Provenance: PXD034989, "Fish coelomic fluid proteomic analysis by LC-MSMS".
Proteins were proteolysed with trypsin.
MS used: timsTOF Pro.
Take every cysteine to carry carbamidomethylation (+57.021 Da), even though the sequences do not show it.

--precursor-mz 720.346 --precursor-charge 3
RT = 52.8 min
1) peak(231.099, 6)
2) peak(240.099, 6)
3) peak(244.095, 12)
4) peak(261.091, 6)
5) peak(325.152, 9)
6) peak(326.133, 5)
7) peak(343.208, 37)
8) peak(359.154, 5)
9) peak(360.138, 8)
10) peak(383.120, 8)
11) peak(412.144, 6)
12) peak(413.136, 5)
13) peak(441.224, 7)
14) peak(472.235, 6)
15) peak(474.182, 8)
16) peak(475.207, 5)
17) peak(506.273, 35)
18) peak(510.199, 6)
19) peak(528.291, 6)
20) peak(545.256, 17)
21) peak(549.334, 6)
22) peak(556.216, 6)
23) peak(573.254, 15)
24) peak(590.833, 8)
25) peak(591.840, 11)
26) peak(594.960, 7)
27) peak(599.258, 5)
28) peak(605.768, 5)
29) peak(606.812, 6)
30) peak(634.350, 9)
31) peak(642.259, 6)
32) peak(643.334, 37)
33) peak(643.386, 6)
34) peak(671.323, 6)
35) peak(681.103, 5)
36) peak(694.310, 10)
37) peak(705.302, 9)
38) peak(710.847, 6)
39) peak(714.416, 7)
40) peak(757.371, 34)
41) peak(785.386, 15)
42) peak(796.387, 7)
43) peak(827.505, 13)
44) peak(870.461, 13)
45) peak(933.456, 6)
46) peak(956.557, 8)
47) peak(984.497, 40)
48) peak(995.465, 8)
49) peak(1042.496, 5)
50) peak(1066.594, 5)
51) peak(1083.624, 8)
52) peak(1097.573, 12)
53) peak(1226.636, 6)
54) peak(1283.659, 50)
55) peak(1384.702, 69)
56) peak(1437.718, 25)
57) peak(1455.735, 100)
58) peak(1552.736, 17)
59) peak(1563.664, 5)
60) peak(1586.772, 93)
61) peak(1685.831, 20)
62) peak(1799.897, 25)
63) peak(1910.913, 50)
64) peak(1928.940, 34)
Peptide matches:
* TEENVMATGELNINHYPAR	0.99
Modified residues: none; Monoisotopic mass: 2158.0113 Da; Backbone bonds with an ion: 15 of 18; Source protein: Latexin (lxn, A0A8C9YF81); Location: 42-60; Stretches of unproven order: T1-E2, P17-R19
Annotated peaks: y3 = 343.208 | y4 = 506.273 | y5 = 643.334 | y6 = 757.371 | y7 = 870.461 | y8 = 984.497 | y9 = 1097.573 | y10 = 1226.636 | y11 = 1283.659 | y12 = 1384.702 | y13 = 1455.735 | y14 = 1586.772 | y15 = 1685.831 | y16 = 1799.897 | y17 = 1928.940 | b2 = 231.099 | b3 = 360.138 | b4 = 474.182 | b5 = 573.254 | y13-H2O = 1437.718 | y14-NH3^2+ = 785.386 | y17-H2O = 1910.913 | b5-NH3 = 556.216 | a5 = 545.256 | internal EN = 244.095 | internal ATGE = 359.154